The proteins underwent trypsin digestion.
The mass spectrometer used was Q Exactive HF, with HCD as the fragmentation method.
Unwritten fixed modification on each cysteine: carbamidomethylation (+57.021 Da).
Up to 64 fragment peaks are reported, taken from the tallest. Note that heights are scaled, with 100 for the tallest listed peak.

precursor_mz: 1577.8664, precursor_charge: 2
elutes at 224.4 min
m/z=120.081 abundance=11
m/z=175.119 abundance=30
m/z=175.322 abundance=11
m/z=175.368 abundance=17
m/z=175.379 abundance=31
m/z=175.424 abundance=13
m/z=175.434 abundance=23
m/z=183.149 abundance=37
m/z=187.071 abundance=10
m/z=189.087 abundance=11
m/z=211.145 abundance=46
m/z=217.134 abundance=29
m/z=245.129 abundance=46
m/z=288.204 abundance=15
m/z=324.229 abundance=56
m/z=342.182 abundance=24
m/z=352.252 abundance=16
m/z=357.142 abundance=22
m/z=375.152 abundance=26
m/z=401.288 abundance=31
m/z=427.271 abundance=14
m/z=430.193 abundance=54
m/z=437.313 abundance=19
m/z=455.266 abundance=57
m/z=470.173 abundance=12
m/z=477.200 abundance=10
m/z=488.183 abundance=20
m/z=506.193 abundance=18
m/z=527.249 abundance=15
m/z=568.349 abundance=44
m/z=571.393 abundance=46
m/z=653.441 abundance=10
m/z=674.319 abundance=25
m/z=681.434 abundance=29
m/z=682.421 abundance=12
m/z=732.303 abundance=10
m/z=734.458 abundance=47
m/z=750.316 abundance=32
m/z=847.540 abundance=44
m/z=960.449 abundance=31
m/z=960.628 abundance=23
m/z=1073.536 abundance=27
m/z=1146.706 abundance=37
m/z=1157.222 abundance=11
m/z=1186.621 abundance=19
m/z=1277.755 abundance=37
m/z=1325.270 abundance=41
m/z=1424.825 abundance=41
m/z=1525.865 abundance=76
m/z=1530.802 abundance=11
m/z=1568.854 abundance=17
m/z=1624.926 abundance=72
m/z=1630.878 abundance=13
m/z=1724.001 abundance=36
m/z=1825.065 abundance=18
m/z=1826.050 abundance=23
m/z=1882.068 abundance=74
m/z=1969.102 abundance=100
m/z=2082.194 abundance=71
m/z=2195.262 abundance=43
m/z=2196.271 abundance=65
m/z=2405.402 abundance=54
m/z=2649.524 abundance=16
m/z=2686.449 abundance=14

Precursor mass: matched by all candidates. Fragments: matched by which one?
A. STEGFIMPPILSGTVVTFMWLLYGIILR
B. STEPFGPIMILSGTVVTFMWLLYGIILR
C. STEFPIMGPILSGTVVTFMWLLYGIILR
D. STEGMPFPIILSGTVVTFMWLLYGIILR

Result: D, STEGMPFPIILSGTVVTFMWLLYGIILR. Tally of matched b and y ions: 24 for A, 23 for B, 23 for C and 29 for D.

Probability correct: 0.99
Assignments: 1969.102 = y17 | 1525.865 = y12 | 1882.068 = y16 | 1624.926 = y13 | 2082.194 = y18 | 2196.271 = y19 isotope | 455.266 = internal PFPI | 324.229 = internal PII | 2405.402 = y21 | 734.458 = y6 | 571.393 = y5 | 245.129 = internal PF | 211.145 = internal PI | 568.349 = internal PFPII | 847.540 = y7 | 2195.262 = y19 | 1325.270 = y23 2+ | 1424.825 = y11 | 1146.706 = y9 | 183.149 = internal PI-CO | 1277.755 = y10 | 1724.001 = y14 | 750.316 = b7 | 960.449 = b9 | 401.288 = y3 | 175.119 = y1 | 217.134 = internal PF-CO | 681.434 = internal PFPIIL | 1073.536 = b10 | 375.152 = b4 | 342.182 = internal PFP | 960.628 = y8 | 357.142 = b4-H2O | 488.183 = b5-H2O | 1186.621 = b11 | 437.313 = internal PIIL | 506.193 = b5 | 1825.065 = y15 | 1568.854 = precursor-H2O 2+ | 2649.524 = y23 | 288.204 = y2 | 1530.802 = b15 | 120.081 = F immonium | 189.087 = b2 | 187.071 = internal EG | 732.303 = b7-H2O